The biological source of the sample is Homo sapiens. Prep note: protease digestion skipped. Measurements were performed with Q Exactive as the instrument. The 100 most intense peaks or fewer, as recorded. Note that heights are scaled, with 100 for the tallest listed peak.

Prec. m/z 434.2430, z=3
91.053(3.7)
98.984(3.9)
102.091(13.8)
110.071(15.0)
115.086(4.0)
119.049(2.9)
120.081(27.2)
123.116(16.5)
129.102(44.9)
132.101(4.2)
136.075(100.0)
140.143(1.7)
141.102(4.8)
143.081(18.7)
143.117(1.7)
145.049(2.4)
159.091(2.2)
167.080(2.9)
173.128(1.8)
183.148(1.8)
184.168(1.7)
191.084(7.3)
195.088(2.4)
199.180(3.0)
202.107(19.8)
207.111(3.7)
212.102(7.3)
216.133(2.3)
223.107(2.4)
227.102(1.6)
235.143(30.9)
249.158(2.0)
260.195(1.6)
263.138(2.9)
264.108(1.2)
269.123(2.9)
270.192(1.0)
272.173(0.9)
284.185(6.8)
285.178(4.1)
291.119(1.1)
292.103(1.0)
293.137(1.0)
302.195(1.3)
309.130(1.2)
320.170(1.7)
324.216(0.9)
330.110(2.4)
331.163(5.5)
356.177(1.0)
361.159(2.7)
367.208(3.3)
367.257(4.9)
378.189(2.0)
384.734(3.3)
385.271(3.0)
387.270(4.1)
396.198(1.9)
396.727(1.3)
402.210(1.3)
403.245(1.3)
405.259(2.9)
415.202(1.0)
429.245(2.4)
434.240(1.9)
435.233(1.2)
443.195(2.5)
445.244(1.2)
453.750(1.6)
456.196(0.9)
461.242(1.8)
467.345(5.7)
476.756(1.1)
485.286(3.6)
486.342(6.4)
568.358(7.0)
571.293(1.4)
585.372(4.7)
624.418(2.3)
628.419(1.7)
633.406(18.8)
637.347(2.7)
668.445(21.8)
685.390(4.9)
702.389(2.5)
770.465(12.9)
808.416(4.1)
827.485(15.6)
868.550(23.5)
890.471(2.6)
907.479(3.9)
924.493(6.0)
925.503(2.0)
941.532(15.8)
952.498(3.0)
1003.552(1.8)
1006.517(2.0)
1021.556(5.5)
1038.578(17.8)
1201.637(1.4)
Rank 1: VYPNGHFVRVL (99%)
Modified residues: none | Chemical formula: C62H93N17O14 | Monoisotopic mass: 1299.7088 Da | Share of listed intensity explained: 47% | Backbone bonds with an ion: 9 of 10 | From protein: DIS3-like exonuclease 1 (DIS3L, Q8TF46) | Residues: 404-414 | Protein's organism: Homo sapiens | Measured neutral mass: 1299.707 Da
Explained peaks: 132.10 y1 +L | 387.27 y3 +RV | 486.34 y4 +V | 633.41 y5 +F | 770.47 y6 +H | 827.49 y7 +G | 941.53 y8 +N | 1038.58 y9 +P | 1201.64 y10 +Y | 263.14 b2 +VY | 924.49 y8-17 | 1021.56 y9-17 | 235.14 a2 | 434.24 prec^3 | 195.09 internal GH | 212.10 internal PN | 269.12 internal PNG | 309.13 internal NGH | 403.25 internal FVR | 456.20 internal NGHF | 110.07 immonium H | 120.08 immonium F | 136.08 immonium Y | 925.50 y8-17 iso1